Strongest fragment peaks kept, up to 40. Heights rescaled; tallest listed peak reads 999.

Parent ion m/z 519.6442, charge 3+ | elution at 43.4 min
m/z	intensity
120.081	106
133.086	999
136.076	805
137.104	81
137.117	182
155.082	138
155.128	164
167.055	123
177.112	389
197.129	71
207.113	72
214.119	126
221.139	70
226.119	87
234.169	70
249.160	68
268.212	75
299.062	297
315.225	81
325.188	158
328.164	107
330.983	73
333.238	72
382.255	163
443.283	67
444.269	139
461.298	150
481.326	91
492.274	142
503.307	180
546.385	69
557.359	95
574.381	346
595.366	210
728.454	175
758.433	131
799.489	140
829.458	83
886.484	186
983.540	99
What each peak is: y1 = 155.128; y2 = 268.212; y4 2+ = 249.160; y6 = 758.433; b7 = 799.489; y1-H2O = 137.117; immonium F = 120.081
Putative IDs: {"K[Label:13C(6)15N(2)]IGILHENFQTLK[Label:13C(6)15N(2)]": "45%"}
Measured neutral mass: 1555.911 Da

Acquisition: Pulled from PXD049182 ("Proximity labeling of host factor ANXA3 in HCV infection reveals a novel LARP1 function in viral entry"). Digestion protease: trypsin. The mass spectrometer used was Q Exactive, with HCD as the fragmentation method.